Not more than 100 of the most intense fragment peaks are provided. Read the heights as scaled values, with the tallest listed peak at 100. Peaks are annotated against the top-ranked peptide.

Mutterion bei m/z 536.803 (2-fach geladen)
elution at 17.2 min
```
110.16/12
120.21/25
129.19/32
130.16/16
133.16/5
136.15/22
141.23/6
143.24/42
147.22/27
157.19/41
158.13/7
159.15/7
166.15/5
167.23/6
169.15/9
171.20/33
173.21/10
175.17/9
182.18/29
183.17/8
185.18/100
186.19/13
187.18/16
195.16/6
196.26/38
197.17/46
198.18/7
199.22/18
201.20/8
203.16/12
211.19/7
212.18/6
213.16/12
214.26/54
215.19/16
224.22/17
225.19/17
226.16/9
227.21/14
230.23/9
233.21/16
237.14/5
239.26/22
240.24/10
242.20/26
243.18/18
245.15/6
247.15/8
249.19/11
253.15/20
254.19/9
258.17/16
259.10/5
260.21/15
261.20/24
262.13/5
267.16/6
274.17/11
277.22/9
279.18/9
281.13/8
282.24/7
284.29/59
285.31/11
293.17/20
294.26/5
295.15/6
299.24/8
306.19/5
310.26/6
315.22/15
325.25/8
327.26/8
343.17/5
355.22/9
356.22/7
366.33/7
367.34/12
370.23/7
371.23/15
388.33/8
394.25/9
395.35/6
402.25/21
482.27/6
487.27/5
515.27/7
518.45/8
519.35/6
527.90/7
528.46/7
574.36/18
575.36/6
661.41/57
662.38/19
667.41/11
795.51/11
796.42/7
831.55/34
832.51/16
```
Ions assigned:
- y1-H2O, 129.19
- y1, 147.22
- a2, 214.26
- b2-H2O, 224.22
- b2-NH3, 225.19
- b2, 242.20
- y2, 260.21
- b3-H2O, 281.13
- b3, 299.24
- y3-H2O, 370.23
- y3, 388.33
- b4-H2O, 394.25
- b5-NH3, 482.27
- parent-H2O++, 527.90
- y5, 574.36
- y5 13C, 575.36
- y6, 661.41
- y6 13C, 662.38
- b7-H2O, 667.41
- b8-H2O, 795.51
- y8, 831.55
- y8 13C, 832.51
Likeliest peptide: QLGISGEQIK
ID confidence: very high, 99%
Formula: C46H81N13O16 | Monoisotopic mass: 1071.5924 Da | Source protein: CDK5 regulatory subunit-associated protein 3 (727480, A0A7M7LMA2) | Position in protein: 166-175 | Observed mass: 1071.591 Da | Order not fixed by the main ion series: Q1-L2, G6-E7

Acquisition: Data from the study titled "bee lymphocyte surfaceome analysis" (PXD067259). Sample: Apis mellifera. The sample: material: hemocytes; extract: cell-surface tryptic shaving peptides. Peptides were generated by digestion with trypsin. Recorded with HCD fragmentation (instrument: Orbitrap Exploris 240). Expect fragment mass errors of up to 0.5 m/z.